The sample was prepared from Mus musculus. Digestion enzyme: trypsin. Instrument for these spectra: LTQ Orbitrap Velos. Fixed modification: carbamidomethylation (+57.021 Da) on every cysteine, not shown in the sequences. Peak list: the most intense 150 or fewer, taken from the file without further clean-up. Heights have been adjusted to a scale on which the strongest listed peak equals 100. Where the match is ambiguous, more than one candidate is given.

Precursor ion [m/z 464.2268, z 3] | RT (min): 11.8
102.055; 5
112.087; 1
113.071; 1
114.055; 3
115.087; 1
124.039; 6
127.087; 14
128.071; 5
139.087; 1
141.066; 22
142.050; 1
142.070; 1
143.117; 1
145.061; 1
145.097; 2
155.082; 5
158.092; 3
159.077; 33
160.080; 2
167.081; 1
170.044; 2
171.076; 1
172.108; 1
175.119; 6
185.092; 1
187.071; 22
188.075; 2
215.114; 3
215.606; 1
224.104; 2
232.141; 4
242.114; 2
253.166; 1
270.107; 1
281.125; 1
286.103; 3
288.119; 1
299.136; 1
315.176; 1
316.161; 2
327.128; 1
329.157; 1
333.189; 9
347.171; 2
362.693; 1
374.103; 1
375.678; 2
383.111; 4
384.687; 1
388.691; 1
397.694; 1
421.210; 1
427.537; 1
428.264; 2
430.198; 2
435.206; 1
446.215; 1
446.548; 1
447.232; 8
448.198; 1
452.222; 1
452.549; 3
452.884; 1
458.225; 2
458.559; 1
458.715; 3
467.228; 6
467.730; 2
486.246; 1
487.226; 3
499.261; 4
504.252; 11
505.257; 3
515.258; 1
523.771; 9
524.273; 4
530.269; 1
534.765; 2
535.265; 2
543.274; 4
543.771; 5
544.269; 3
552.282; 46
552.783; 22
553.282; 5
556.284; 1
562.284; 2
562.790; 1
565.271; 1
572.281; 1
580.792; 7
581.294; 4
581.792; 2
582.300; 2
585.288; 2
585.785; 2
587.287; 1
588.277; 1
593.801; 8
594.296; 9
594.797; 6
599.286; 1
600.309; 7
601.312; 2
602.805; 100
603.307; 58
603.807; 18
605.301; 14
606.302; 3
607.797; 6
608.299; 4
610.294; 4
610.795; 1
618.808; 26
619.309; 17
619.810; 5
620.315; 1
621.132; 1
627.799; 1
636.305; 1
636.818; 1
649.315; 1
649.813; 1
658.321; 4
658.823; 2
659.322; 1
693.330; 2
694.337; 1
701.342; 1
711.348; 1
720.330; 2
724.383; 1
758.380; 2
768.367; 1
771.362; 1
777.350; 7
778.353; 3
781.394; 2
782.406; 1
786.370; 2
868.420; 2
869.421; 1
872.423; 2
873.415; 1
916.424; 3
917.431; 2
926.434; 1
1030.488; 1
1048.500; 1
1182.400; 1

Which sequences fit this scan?
GETGLRGDTGNTGR (firm, 99%)

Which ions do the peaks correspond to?
102.055 imm(E); 112.087 imm(R-NH3); 158.092 y1-NH3+; 159.077 a2+; 160.080 a2+ 13C; 175.119 y1+; 187.071 b2+; 188.075 b2+ 13C; 215.114 y2-NH3+; 215.606 y4-NH3++; 232.141 y2+; 270.107 b3-H2O+; 288.119 b3+; 315.176 y3-H2O+; 316.161 y3-NH3+; 327.128 b4-H2O+; 329.157 RGD internal; 333.189 y3+; 384.687 b8-H2O++; 428.264 TGLR internal; 435.206 b9-H2O++; 447.232 y4+; 458.225 b5+; 458.715 y9-NH3++; 467.228 y9++; 467.730 y9++ 13C; 486.246 y5-H2O+; 487.226 y5-NH3+; 504.252 y5+; 505.257 y5+ 13C; 515.258 y10-NH3++; 523.771 y10++; 524.273 y10++ 13C; 543.274 y11-H2O++; 543.771 y11-NH3++; 544.269 y11-NH3++ 13C; 552.282 y11++; 552.783 y11++ 13C; 553.282 y11++ 13C2; 587.287 y6-H2O+; 588.277 y6-NH3+; 593.801 y12-H2O++; 594.296 y12-NH3++; 594.797 y12-NH3++ 13C; 602.805 y12++; 603.307 y12++ 13C; 603.807 y12++ 13C2; 605.301 y6+; 606.302 y6+ 13C; 658.321 y13-H2O++; 658.823 y13-H2O++ 13C; 659.322 y13-H2O++ 13C2; 720.330 y7+; 758.380 a8+; 768.367 b8-H2O+; 777.350 y8+; 778.353 y8+ 13C; 786.370 b8+; 916.424 y9-NH3+; 917.431 y9-NH3+ 13C; 926.434 b10-H2O+

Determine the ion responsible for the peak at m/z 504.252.
The annotation at m/z 504.252 is y5+, which stands for the last 5 residues (GNTGR), charge 1+.

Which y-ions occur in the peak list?
y1, y2, y3, y4, y5, y6, y7, y8, y9, y10, y11 and y12.